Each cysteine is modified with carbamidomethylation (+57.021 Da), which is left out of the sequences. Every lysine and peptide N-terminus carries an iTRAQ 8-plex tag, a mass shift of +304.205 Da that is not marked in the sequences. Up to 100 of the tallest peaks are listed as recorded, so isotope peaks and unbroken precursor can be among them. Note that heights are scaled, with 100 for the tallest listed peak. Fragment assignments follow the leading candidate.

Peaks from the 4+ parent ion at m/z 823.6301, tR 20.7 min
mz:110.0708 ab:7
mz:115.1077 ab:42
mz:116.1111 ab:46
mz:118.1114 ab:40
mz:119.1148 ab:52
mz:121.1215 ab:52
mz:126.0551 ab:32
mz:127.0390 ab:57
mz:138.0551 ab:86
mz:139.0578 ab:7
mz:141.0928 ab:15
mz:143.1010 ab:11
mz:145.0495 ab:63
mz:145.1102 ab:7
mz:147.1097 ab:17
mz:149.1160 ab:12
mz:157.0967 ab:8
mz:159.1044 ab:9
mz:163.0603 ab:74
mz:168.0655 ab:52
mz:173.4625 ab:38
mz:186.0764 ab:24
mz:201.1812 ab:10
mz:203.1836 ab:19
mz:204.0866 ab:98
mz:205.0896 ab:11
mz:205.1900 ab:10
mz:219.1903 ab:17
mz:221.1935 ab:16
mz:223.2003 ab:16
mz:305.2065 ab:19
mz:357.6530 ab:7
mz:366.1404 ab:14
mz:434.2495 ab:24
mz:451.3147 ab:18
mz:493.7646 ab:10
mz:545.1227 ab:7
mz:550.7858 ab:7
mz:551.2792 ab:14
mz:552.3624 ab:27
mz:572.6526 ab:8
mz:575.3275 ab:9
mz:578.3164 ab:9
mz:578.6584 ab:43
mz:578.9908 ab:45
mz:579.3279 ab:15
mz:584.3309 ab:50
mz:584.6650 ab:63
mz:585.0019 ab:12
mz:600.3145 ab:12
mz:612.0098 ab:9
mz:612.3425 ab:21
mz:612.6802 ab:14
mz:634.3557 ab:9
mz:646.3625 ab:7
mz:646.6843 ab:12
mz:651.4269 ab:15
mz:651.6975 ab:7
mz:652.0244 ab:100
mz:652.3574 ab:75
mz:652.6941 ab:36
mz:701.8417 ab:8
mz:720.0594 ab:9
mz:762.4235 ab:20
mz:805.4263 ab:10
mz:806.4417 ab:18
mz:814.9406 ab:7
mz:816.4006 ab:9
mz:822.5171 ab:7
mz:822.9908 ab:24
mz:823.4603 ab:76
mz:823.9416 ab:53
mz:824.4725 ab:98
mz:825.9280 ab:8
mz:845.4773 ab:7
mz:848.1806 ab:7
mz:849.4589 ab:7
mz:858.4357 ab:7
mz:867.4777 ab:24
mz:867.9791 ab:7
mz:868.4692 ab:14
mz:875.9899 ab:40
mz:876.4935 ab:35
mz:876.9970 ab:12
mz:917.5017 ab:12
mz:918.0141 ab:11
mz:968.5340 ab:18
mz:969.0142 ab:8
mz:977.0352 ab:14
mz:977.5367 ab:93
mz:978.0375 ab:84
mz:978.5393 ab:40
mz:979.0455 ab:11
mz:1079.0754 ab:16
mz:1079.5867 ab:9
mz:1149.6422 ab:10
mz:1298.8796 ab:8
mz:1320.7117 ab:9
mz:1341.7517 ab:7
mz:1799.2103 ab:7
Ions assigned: 451.3147 is y1; 552.3624 is y2; 651.4269 is y3; 434.2495 is b1; 762.4235 is b4; 849.4589 is b5; 493.7646 is b6++; 550.7858 is b7++; 600.3145 is b8++; 138.0551 is ox HexNAc fragment; 168.0655 is ox HexNAc-2H2O; 186.0764 is ox HexNAc-H2O; 204.0866 is ox HexNAc; 366.1404 is ox HexHexNAc; 584.3309 is Y0+++; 652.0244 is Y1+++; 875.9899 is Y0++; 977.5367 is Y1++; 1079.0754 is Y2++; 110.0708 is imm H; 115.1077 is tag reporter; 116.1111 is tag reporter; 118.1114 is tag reporter; 119.1148 is tag reporter; 121.1215 is tag reporter; 139.0578 is ox HexNAc fragment isotope; 205.0896 is ox HexNAc isotope; 584.6650 is Y0+++ isotope; 585.0019 is Y0+++ 2nd isotope; 652.3574 is Y1+++ isotope; 652.6941 is Y1+++ 2nd isotope; 876.4935 is Y0++ isotope; 876.9970 is Y0++ 2nd isotope; 978.0375 is Y1++ isotope; 978.5393 is Y1++ 2nd isotope; 979.0455 is Y1++ 3rd isotope; 1079.5867 is Y2++ isotope
Peptide candidates:
- ESLQSHN(HexNAc2Hex7)VTK (confidence 90%)
Modified residues: an N-glycan of composition HexNAc2Hex7 on N7
Protein: Triadin (TRDN, A0A4X1TLS9)
Location: 640-649
Protein's organism: Sus scrofa
Observed mass: 3290.491 Da
Residues the ladder does not order: S2-Q4

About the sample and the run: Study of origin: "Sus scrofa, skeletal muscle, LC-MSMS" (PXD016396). The sample originates from Sus scrofa domesticus. Protease for the digest: trypsin. Measured on Orbitrap Fusion (HCD).